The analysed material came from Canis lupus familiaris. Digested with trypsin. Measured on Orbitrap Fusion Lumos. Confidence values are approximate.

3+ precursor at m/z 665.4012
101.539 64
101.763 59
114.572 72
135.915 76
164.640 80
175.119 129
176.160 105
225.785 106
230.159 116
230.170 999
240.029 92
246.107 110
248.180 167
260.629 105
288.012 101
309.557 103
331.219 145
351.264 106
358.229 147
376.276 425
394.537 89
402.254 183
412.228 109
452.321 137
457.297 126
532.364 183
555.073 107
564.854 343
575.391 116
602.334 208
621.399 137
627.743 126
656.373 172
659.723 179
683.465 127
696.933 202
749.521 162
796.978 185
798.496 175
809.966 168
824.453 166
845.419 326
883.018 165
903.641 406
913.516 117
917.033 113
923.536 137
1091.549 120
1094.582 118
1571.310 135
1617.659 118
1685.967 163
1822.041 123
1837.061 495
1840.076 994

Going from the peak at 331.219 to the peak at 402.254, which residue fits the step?
The two peaks differ by 71.035; this matches alanine (A), residue mass 71.037.

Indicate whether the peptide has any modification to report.
Yes, it carries a TMT 6/10/11-plex tag on the N-terminus, a TMT 6/10/11-plex tag on K11 and a TMT 6/10/11-plex tag on K12.

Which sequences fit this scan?
[TMT6plex]-TAAENEFVGLK[TMT6plex]K[TMT6plex] (prob. 99%)

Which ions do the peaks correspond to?
230.170 -> cleaved tag; 331.219 -> b_1; 376.276 -> y_1; 402.254 -> b_2; 452.321 -> y_4^2; 575.391 -> y_6^2; 602.334 -> b_4; 659.723 -> p-NH3^3; 696.933 -> y_8^2; 796.978 -> y_10^2; 809.966 -> b_11^2; 845.419 -> b_6; 903.641 -> y_4; 1091.549 -> b_8

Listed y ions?
y1, y4, y6, y8 and y10.